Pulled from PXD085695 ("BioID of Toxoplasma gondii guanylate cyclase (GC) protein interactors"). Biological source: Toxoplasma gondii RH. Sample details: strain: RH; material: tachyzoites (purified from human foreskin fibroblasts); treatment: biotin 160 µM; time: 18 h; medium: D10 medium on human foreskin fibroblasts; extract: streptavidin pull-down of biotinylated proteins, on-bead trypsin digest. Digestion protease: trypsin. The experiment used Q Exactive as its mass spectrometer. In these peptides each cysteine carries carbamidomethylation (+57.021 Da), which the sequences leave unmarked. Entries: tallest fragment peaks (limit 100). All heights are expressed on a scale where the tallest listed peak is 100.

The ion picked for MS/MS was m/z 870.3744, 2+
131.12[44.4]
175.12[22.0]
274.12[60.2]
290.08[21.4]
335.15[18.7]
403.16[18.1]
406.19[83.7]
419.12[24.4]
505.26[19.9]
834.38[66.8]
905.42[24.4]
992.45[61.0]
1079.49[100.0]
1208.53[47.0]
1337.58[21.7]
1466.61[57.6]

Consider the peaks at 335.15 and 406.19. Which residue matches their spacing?
For a gap of 71.04, the match is alanine (A), with residue mass 71.04.

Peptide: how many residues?
Residues: 15.

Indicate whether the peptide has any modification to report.
Modifications to report: none.

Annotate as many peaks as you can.
175.12	y1
274.12	b2
290.08	int CE
335.15	y2
403.16	b3
406.19	y3
419.12	int CEE
505.26	y4
834.38	y7
905.42	y8
992.45	y9
1079.49	y10
1208.53	y11
1337.58	y12
1466.61	y13

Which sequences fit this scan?
1. LCEEESSANSQVACR, confident, 99%